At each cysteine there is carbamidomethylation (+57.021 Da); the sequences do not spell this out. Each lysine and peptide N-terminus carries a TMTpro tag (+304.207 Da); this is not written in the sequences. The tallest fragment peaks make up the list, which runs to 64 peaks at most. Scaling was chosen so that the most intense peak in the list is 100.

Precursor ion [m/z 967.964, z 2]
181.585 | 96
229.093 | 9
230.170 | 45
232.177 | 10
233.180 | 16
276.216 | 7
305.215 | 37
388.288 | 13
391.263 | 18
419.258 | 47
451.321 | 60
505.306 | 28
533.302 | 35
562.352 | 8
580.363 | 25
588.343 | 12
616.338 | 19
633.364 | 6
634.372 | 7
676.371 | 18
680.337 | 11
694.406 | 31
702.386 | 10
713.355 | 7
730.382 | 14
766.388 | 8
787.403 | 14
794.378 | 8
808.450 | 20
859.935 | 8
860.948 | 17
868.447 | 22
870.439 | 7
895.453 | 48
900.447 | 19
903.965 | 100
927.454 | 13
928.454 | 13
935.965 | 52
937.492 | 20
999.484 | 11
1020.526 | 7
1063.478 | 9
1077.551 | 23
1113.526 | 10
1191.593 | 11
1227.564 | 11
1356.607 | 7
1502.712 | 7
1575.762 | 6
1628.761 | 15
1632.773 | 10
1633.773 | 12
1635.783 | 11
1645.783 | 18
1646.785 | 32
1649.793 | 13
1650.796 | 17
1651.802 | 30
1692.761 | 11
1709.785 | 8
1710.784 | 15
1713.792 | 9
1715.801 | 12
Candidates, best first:
#1 NNM(+15.99)NGM(+15.99)ENNEK	very high, 99%
Mods: oxidation on M3 and oxidation on M6 | Elemental formula: C64[13C]14H129N19[15N]4O29S2 | Calculated monoisotopic mass: 1933.9119 Da | Bonds covered: 9 of 10 | Protein: Tudor staphylococcal nuclease (PF3D7_1136300, Q8II01) | Residues whose order the peaks leave open: G5-M6
Matched peaks:
m/z 451.321: y1
m/z 935.965: precursor-CH4SO 2+
m/z 419.258: b1
m/z 305.215: tag ion
m/z 533.302: b2
m/z 694.406: y3
m/z 505.306: a2
m/z 580.363: y2
m/z 1077.551: y7-CH4SO
m/z 808.450: y4
m/z 937.492: y5
m/z 616.338: b3-CH4SO
m/z 391.263: a1
m/z 787.403: b5-CH4SO
m/z 730.382: b4-CH4SO
m/z 680.337: b3
m/z 1191.593: y8-CH4SO
m/z 1063.478: b7-CH4SO
m/z 766.388: a4
m/z 794.378: b4
m/z 562.352: y2-H2O
m/z 1020.526: y6-CH4SO

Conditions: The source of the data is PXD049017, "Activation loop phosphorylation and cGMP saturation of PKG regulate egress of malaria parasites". Derived from Plasmodium falciparum 3D7. Conditions of this sample: strain: 3D7; material: schizonts; treatment: compound 2 for 2 h then washout for 15 min; extract: phosphopeptides (SMOAC TiO2 and Fe-NTA), high pH reversed-phase fraction; tmt mix: PKG-GFP control, pkg T695A and pkg T695E lines (rapamycin treated), 3 biological x 2 technical replicates; fraction: 4. The digest was prepared with trypsin. Data were collected with HCD fragmentation on Orbitrap Eclipse.